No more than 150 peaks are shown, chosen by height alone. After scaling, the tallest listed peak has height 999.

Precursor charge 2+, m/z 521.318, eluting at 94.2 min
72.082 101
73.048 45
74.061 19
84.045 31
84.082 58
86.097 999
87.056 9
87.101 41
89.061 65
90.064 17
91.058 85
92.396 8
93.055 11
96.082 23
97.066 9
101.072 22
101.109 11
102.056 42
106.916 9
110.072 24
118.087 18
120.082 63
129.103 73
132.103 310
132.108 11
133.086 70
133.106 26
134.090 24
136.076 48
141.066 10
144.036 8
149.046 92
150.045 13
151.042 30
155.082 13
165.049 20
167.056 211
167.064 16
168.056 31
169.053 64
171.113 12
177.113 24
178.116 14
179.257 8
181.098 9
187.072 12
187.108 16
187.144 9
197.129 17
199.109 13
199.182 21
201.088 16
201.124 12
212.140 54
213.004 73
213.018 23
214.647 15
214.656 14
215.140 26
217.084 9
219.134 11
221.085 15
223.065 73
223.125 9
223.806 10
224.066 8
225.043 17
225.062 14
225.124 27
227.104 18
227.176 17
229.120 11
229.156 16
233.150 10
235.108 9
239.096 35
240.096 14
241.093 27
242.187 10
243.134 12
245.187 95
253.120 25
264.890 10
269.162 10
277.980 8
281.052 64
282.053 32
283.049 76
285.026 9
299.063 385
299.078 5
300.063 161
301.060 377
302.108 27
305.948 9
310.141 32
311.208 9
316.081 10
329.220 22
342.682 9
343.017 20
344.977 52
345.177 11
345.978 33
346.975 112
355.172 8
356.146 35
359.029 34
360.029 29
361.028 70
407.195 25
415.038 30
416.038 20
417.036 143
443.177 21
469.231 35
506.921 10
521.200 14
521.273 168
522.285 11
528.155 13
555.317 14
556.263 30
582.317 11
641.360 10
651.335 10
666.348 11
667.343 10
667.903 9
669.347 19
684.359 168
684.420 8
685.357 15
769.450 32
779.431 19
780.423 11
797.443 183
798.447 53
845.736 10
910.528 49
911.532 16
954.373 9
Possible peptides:
1. KLSPEELLL, high, 99%
Molecular formula: C48H84N10O15
Calculated mass: 1040.6118 Da
Matched intensity: 36%
Backbone bonds with an ion: 6 of 8
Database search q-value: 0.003
Residues whose order the peaks leave open: K1-L2, P4-E5
Identified fragments: 84.05 is immonium E-H2O, 84.08 is immonium K-NH3, 86.10 is immonium L/I, 87.10 is immonium L/I isotope, 101.11 is a1, 102.06 is immonium E, 132.10 is y1, 133.11 is y1 isotope, 227.18 is y2-H2O, 242.19 is b2, 245.19 is y2, 311.21 is b3-H2O, 329.22 is b3, 342.68 is b6++, 356.15 is int. PEE, 443.18 is int. SPEE, 469.23 is int. PEEL, 555.32 is b5, 582.32 is int. PEELL, 666.35 is b6-H2O, 684.36 is b6, 685.36 is b6 isotope, 769.45 is a7, 779.43 is b7-H2O, 780.42 is b7-NH3, 797.44 is b7, 798.45 is b7 isotope, 910.53 is b8, 911.53 is b8 isotope

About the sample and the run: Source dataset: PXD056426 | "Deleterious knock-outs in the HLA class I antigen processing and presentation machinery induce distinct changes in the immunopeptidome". The sample was sourced from Homo sapiens. Sample conditions: strain: HAP1; material: cultured cells; extract: HLA class I immunopeptides (W6/32 immunoprecipitation). Digestion: none; peptides measured without protease treatment. Note that the data were acquired on Q Exactive HF with HCD fragmentation.